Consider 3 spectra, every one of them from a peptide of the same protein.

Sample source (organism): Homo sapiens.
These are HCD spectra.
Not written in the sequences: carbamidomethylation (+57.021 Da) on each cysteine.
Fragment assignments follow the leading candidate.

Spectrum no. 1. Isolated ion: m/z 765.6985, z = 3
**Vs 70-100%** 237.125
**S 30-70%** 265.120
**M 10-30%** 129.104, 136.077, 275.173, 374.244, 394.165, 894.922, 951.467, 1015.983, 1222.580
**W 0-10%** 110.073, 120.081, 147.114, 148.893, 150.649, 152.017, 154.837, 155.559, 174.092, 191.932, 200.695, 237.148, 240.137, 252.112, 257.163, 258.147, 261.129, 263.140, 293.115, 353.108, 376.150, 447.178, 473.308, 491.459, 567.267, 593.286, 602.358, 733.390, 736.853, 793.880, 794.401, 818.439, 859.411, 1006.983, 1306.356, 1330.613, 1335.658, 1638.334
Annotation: 147.114 -> y1, 275.173 -> y2, 374.244 -> y3, 473.308 -> y4, 602.358 -> y5, 818.439 -> y7, 1222.580 -> y11, 1335.658 -> y12, 736.853 -> y13^2+, 793.880 -> y14^2+, 859.411 -> y15^2+, 894.922 -> y16^2+, 951.467 -> y17^2+, 1015.983 -> y18^2+, 265.120 -> b2, 394.165 -> b3, 129.104 -> y1-H2O, 257.163 -> y2-H2O, 258.147 -> y2-NH3, 1006.983 -> y18-H2O^2+, 376.150 -> b3-H2O, 237.125 -> a2, 252.112 -> internal NH, 293.115 -> internal YE, 447.178 -> internal TSEE, 110.073 -> imm. H, 136.077 -> imm. Y
Hits:
- TYELAMNHLGDMTSEEVVQK: 99%

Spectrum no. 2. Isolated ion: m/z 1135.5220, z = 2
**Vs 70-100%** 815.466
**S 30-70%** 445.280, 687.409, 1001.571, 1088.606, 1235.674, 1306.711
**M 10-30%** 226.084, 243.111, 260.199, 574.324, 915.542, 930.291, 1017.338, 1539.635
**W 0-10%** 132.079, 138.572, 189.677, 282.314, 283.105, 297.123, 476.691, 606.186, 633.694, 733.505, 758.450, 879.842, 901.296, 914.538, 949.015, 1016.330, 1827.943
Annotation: 260.199 -> y2, 445.280 -> y4, 574.324 -> y5, 687.409 -> y6, 758.450 -> y7, 815.466 -> y8, 914.538 -> y9, 1001.571 -> y10, 1088.606 -> y11, 1235.674 -> y12, 1306.711 -> y13, 297.123 -> b3-NH3
Hits:
- QGQCGSCWAFSSVGALEGQLK: 90%

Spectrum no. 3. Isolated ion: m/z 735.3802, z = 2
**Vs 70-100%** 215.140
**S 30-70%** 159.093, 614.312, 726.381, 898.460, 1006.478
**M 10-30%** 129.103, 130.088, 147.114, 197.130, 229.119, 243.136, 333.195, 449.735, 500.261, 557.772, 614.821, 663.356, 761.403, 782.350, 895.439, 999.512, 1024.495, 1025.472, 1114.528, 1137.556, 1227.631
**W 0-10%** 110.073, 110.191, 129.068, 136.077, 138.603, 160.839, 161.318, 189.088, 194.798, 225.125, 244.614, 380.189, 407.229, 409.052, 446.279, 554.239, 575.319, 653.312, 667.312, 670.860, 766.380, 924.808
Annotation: 147.114 -> y1, 333.195 -> y2, 446.279 -> y3, 575.319 -> y4, 761.403 -> y5, 898.460 -> y6, 449.735 -> y6^2+, 999.512 -> y7, 500.261 -> y7^2+, 1114.528 -> y8, 557.772 -> y8^2+, 1227.631 -> y9, 614.312 -> y9^2+, 670.860 -> y10^2+, 243.136 -> b2, 895.439 -> b7, 1024.495 -> b8, 1137.556 -> b9, 129.103 -> y1-H2O, 130.088 -> y1-NH3, 225.125 -> b2-H2O, 1006.478 -> b8-H2O, 653.312 -> b10-H2O^2+, 215.140 -> a2, 726.381 -> p-H2O^2+, 229.119 -> internal LD, 554.239 -> internal THWE, 110.073 -> imm. H, 159.093 -> imm. W
Hits:
- EILDTHWELWK: 99%

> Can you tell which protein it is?
Cathepsin K (CTSK, P43235).

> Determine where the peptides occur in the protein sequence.
EILDTHWELWK (20-30), TYELAMNHLGDMTSEEVVQK (70-89), QGQCGSCWAFSSVGALEGQLK (133-153).

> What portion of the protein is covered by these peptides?
Coverage by residue: 52 of 329 (16%).